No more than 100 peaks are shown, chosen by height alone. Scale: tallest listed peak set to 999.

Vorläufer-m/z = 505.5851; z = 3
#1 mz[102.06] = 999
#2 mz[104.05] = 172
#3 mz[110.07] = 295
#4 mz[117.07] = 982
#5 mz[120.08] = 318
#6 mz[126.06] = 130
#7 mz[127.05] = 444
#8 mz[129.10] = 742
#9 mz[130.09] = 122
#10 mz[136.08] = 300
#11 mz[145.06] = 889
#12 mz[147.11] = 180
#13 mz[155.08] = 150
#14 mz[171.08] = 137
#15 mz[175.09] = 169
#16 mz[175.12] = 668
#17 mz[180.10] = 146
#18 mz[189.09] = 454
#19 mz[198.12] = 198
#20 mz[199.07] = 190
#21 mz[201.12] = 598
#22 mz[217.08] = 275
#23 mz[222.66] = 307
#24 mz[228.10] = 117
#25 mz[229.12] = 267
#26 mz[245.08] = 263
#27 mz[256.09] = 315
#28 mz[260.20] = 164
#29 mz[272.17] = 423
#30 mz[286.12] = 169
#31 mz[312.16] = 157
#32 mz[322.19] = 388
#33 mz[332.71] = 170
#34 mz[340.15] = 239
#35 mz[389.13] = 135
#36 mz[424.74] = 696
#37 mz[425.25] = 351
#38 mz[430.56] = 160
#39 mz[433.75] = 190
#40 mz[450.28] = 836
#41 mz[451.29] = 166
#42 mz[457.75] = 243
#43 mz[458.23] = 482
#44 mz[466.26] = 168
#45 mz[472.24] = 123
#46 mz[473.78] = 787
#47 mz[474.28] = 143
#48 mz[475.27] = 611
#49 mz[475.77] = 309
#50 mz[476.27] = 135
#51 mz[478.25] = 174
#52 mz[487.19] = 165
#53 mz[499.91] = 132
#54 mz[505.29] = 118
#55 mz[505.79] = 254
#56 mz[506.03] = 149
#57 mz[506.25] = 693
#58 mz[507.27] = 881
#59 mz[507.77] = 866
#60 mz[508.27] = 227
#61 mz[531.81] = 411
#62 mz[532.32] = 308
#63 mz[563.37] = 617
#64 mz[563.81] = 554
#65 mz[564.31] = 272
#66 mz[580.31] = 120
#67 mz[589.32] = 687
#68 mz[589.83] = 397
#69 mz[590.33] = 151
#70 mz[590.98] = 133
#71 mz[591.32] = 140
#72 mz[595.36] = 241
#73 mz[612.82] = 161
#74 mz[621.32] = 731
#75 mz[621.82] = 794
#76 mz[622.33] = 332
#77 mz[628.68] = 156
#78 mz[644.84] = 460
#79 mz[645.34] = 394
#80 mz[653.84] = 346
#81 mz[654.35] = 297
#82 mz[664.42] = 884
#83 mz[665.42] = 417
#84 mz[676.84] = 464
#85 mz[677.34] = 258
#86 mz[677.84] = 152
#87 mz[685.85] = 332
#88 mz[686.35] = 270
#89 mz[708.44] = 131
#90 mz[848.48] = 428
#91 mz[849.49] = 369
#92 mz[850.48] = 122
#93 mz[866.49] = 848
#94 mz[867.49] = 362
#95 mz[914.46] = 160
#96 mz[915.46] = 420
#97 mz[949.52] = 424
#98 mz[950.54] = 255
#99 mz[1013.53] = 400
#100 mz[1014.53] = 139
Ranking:
1. GSEDIM[+15.9949]W[+15.9949]TIKFR (90%)
Modifications: oxidation on M6 and oxidation on W7; Precursor mass error: +6.6 ppm; Bond coverage: 10 of 11
Annotated peaks:
- 102.06: immonium E
- 104.05: immonium M
- 117.07: a2
- 120.08: immonium F
- 127.05: b2-H2O
- 145.06: b2
- 175.12: y1
- 189.09: int. SE-CO
- 199.07: int. SE-H2O
- 201.12: int. DI-CO
- 217.08: int. SE
- 229.12: int. DI
- 245.08: int. ED
- 256.09: b3-H2O
- 322.19: y2
- 332.71: y5^2+
- 389.13: b4
- 424.74: y6-H2O^2+
- 425.25: y6-H2O^2+ isotope
- 433.75: y6^2+
- 450.28: y3
- 451.29: y3 isotope
- 475.27: y7-CH4SO^2+
- 475.77: y7-CH4SO^2+ isotope
- 476.27: y7-CH4SO^2+ 2nd isotope
- 499.91: p-NH3^3+
- 507.27: y7^2+
- 507.77: y7^2+ isotope
- 508.27: y7^2+ 2nd isotope
- 531.81: y8-CH4SO^2+
- 563.37: y4
- 563.81: y8^2+
- 564.31: y8^2+ isotope
- 589.32: y9-CH4SO^2+
- 589.83: y9-CH4SO^2+ isotope
- 590.33: y9-CH4SO^2+ 2nd isotope
- 621.32: y9^2+
- 621.82: y9^2+ isotope
- 622.33: y9^2+ 2nd isotope
- 653.84: y10-CH4SO^2+
- 654.35: y10-CH4SO^2+ isotope
- 664.42: y5
- 665.42: y5 isotope
- 676.84: y10-H2O^2+
- 677.34: y10-H2O^2+ isotope
- 677.84: y10-H2O^2+ 2nd isotope
- 685.85: y10^2+
- 686.35: y10^2+ isotope
- 848.48: y6-H2O
- 866.49: y6
- 867.49: y6 isotope
- 949.52: y7-CH4SO
- 950.54: y7-CH4SO isotope
- 1013.53: y7
- 1014.53: y7 isotope

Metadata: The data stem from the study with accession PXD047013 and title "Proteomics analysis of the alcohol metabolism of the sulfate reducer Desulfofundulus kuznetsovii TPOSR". The sample under study is from Desulfofundulus sp. TPOSR. Recorded for this sample: strain: TPOSR (DSM 110707); genome: GCF_011393055.1; material: cells; treatment: lactate (20 mM) as electron donor; time: mid-exponential phase. The protease used was trypsin. Fragmentation was carried out by HCD, with Orbitrap Exploris 480 as the instrument.